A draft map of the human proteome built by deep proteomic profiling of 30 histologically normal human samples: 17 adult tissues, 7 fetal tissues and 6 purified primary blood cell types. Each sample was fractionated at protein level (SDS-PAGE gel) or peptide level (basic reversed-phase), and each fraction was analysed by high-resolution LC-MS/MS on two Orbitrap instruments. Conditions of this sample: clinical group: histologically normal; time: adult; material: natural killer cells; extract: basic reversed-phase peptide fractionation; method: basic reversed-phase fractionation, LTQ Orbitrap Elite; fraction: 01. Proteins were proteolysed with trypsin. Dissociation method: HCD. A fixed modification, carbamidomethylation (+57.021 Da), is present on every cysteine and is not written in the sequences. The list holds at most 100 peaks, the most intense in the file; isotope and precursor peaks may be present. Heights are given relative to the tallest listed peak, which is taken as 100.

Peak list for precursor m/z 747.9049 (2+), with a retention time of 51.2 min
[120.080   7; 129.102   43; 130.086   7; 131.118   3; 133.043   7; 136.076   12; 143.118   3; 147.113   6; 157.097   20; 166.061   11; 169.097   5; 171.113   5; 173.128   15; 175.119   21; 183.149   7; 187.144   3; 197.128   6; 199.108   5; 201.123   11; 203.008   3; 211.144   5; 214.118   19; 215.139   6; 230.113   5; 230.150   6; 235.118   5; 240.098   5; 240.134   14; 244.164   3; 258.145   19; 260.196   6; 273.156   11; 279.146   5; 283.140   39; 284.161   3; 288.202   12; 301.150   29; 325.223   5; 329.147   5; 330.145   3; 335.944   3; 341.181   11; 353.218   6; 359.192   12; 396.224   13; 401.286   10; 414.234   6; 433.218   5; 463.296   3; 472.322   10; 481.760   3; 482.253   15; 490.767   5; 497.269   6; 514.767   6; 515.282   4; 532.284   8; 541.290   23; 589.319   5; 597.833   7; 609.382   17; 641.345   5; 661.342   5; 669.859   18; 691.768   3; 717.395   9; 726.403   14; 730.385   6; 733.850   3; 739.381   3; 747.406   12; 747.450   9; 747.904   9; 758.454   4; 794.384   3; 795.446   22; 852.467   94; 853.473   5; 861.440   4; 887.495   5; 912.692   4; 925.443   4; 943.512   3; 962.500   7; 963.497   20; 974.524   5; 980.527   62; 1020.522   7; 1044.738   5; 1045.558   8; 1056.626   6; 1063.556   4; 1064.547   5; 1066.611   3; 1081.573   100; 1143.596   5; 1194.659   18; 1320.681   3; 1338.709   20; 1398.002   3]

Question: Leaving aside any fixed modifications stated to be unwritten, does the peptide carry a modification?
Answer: Yes, the peptide carries carbamylation on the N-terminus.

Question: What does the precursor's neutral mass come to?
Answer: In daltons, 1493.795, from (m/z − 1.00728) × 2.

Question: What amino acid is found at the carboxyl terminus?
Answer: Arginine [R].

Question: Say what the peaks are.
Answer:
y1: 175.12
y2: 288.20
y3: 401.29
y4: 472.32
y5: 609.38
y7: 795.45
y8: 852.47
y9: 980.53
y9²⁺: 490.77
y10: 1081.57
y10²⁺: 541.29
y11: 1194.66
y11²⁺: 597.83
y12²⁺: 641.35
y13: 1338.71
y13²⁺: 669.86
b1: 157.10
b2: 214.12
b3: 301.15
b4: 414.23
b5: 515.28
b13: 1320.68
y9-NH3: 963.50
y9-H2O²⁺: 481.76
y9-NH3²⁺: 482.25
y10-H2O: 1063.56
y10-NH3: 1064.55
y10-H2O²⁺: 532.28
y11-NH3²⁺: 589.32
y13-NH3²⁺: 661.34
b3-H2O: 283.14
b4-H2O: 396.22
b5-H2O: 497.27
a1: 129.10
a3: 273.16
parent²⁺: 747.90
internal SL-CO: 173.13
internal LT-CO: 187.14
internal LT-H2O: 197.13
internal SL: 201.12
internal LT: 215.14
internal TQ: 230.11
internal GSL-H2O: 240.13
internal GSL: 258.15
internal GSLT: 359.19
y8 M+1: 853.47

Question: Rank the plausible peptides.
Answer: (+43.01)-LGSLTQGGEHAILR
Match confidence: very strong